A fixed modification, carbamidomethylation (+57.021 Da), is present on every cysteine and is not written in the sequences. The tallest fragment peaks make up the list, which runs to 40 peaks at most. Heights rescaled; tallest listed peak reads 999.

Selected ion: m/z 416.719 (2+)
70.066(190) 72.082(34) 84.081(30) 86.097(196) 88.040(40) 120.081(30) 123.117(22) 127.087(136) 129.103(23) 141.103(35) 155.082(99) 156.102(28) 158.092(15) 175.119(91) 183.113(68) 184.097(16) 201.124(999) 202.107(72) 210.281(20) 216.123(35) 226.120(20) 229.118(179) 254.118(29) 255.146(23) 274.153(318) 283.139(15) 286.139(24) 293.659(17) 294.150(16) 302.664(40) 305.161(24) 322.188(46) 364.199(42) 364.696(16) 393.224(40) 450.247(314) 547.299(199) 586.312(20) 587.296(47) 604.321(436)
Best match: DLGPGAFR, 0.99
Formula: C37H57N11O11; Share of listed intensity explained: 87%; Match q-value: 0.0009; Order not shown by the fragments: D1-L2
What each peak is:
175.119: y1
322.188: y2
393.224: y3
450.247: y4
547.299: y5
274.153: y5(2+)
604.321: y6
302.664: y6(2+)
229.118: b2
286.139: b3
158.092: y1-NH3
305.161: y2-NH3
587.296: y6-NH3
294.150: y6-NH3(2+)
88.040: a1
201.124: a2
127.087: internal GP-CO
155.082: internal GP
226.120: internal PGA
283.139: internal GPGA
70.066: imm P
86.097: imm L/I
120.081: imm F

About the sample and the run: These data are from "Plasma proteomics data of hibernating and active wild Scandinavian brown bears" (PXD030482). The sample was obtained from Ursus arctos arctos. Plasma proteomics of wild subadult Scandinavian brown bears sampled during hibernation (winter) and in the active state (summer). Paired winter and summer samples from the same bears allow identification of proteins linked to hibernation physiology. The protein sample was treated with trypsin for digestion. The peptide ions were fragmented by HCD; the mass spectrometer was Q Exactive HF.